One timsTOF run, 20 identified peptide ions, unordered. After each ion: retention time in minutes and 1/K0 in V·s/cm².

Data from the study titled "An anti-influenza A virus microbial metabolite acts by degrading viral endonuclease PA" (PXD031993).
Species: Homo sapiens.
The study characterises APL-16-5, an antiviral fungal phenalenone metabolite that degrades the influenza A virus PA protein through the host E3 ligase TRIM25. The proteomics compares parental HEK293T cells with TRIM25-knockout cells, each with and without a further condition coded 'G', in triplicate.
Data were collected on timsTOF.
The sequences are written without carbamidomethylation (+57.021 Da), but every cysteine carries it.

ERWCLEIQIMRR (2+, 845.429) RT 51.6 min; 1/K0 = 1.076
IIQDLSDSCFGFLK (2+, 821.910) RT 68.6 min; 1/K0 = 1.076
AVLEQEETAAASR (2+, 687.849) RT 18.2 min; 1/K0 = 0.972
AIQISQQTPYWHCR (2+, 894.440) RT 36.4 min; 1/K0 = 1.112
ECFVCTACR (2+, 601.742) RT 19.6 min; 1/K0 = 0.905
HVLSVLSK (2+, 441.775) RT 20.6 min; 1/K0 = 0.831
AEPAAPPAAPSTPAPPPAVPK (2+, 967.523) RT 36.4 min; 1/K0 = 1.157
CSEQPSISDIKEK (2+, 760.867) RT 17.6 min; 1/K0 = 1.037
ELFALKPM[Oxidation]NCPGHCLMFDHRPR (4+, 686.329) RT 40.2 min; 1/K0 = 0.931
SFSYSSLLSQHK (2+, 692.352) RT 41.6 min; 1/K0 = 1.029
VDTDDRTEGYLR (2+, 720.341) RT 16.7 min; 1/K0 = 1.004
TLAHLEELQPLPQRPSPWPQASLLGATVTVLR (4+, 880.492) RT 79.3 min; 1/K0 = 0.992
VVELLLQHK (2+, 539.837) RT 34.6 min; 1/K0 = 0.912
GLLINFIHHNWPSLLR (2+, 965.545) RT 76.7 min; 1/K0 = 1.254
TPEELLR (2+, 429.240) RT 24.5 min; 1/K0 = 0.825
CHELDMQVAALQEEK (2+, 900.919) RT 38.1 min; 1/K0 = 1.107
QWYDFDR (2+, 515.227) RT 42.3 min; 1/K0 = 0.867
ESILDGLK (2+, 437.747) RT 36.2 min; 1/K0 = 0.820
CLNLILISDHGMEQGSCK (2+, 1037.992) RT 55.7 min; 1/K0 = 1.220
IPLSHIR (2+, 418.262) RT 29.8 min; 1/K0 = 0.814